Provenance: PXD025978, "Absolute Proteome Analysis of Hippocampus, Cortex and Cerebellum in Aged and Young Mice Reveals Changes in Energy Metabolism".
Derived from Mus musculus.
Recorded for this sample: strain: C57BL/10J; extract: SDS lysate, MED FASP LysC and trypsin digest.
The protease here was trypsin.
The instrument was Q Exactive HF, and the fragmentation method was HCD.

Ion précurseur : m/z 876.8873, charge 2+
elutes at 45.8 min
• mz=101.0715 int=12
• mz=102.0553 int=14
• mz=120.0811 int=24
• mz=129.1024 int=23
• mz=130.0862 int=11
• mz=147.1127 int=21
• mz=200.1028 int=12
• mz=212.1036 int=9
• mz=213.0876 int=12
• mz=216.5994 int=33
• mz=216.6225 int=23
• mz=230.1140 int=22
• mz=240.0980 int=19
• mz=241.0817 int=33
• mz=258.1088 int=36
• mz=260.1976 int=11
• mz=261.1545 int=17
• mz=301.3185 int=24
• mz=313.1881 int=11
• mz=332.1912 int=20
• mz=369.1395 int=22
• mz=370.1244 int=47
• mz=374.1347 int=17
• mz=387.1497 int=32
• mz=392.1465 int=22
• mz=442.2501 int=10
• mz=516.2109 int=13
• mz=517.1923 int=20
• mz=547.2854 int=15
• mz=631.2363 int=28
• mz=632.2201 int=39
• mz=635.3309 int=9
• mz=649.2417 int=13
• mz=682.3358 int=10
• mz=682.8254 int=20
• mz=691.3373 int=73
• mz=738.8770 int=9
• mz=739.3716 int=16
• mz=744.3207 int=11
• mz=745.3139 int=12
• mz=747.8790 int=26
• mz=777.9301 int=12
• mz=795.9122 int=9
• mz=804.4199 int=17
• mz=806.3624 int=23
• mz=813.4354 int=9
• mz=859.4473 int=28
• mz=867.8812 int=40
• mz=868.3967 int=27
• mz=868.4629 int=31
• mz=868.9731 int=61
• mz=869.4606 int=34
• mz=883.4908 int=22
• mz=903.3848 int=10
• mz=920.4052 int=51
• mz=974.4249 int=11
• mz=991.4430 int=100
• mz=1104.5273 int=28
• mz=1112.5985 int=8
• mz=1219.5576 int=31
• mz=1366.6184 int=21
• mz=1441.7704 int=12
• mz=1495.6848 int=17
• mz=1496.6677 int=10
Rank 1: QEEFDIANN(deam)GSSQANK (secure)
Calculated mass: 1751.7598 Da
Error: +0.1 ppm
Intensity explained: 66%
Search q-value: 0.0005
Observed mass: 1751.760 Da
Peak labels:
- 101.07: a1
- 102.06: Imm-E
- 120.08: Imm-F
- 129.10: y1-H2O
- 130.09: y1-NH3
- 147.11: y1
- 200.10: internal QA
- 230.11: a2
- 240.10: b2-H2O
- 241.08: b2-NH3
- 258.11: b2
- 261.15: y2
- 332.19: y3
- 369.14: b3-H2O
- 370.12: b3-NH3
- 374.13: internal EFD-H2O
- 387.15: b3
- 392.15: internal EFD
- 516.21: b4-H2O
- 517.19: b4-NH3
- 547.29: y5
- 631.24: b5-H2O
- 632.22: b5-NH3
- 649.24: b5
- 691.34: y7
- 744.32: b6-H2O
- 745.31: b6-NH3
- 806.36: y8
- 867.88: precursor-H2O++
- 903.38: y9-NH3
- 920.41: y9
- 974.42: y10-NH3
- 991.44: y10
- 1104.53: y11
- 1219.56: y12
- 1366.62: y13
- 1495.68: y14